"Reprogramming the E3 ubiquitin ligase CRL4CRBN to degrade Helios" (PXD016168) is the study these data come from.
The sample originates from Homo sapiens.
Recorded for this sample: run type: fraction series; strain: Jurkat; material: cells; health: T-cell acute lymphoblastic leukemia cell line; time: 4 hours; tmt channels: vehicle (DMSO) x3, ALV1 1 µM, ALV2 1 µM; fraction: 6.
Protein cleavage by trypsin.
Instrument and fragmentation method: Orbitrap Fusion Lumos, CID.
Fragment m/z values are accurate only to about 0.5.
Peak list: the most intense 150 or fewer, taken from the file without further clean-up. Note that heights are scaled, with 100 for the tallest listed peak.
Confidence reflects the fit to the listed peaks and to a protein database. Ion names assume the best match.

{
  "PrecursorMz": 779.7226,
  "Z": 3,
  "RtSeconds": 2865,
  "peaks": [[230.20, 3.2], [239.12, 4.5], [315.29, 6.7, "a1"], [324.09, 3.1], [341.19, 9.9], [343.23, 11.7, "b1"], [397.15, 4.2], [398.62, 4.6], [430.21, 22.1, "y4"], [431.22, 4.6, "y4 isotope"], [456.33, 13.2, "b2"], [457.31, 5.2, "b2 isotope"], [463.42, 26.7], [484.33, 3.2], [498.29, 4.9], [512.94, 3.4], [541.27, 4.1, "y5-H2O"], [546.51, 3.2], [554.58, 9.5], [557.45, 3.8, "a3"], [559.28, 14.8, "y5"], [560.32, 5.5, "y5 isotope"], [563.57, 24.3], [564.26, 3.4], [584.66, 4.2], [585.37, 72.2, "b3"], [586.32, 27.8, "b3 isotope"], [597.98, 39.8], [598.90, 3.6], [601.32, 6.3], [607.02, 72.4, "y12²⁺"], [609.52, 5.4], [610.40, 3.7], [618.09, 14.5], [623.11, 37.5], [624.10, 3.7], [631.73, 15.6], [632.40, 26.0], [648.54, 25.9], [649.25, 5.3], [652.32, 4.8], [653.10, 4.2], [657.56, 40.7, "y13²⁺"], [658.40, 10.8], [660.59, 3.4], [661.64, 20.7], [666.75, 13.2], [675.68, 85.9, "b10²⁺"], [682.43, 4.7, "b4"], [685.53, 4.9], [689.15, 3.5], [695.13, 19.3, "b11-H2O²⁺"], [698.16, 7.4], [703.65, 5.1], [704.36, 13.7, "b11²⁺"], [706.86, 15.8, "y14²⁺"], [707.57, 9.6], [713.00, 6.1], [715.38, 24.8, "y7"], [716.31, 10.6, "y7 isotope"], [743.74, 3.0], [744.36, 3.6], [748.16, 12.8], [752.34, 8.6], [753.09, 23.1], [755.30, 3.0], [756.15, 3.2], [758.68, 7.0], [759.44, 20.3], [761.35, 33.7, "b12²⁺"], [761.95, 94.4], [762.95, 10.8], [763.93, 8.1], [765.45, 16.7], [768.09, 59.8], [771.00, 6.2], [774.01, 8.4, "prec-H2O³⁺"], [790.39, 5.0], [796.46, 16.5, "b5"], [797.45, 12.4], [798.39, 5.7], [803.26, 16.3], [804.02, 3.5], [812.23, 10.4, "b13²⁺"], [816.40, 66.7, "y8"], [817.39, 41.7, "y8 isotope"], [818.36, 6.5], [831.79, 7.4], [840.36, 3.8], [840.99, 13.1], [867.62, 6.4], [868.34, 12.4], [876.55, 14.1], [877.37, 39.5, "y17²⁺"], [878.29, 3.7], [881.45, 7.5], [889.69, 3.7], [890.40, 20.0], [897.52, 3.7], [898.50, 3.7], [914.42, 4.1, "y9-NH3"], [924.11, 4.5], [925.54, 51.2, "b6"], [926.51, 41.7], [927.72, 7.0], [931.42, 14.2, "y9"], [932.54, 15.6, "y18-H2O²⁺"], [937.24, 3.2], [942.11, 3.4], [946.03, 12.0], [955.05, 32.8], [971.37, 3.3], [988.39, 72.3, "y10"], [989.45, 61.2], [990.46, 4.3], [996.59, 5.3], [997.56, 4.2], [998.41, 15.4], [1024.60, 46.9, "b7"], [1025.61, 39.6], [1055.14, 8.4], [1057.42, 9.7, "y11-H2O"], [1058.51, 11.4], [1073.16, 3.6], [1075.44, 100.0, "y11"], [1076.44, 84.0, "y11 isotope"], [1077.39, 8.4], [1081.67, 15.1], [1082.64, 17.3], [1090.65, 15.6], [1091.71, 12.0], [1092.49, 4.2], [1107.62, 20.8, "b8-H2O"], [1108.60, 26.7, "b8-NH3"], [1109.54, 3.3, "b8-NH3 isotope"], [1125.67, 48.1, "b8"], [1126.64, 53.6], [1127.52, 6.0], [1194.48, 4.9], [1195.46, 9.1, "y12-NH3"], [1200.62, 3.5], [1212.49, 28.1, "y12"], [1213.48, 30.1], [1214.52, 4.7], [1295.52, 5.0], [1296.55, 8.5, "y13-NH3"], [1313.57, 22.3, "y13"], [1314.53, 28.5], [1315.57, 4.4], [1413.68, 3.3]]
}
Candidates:
  (tmt)-IIEPNEVTHSGDTGVETD(-h2o)GR (0.50)
  (tmt)-IIEPNEVTHSGDTGVET(-h2o)DGR (0.35)
Neutral mass: 2336.146 Da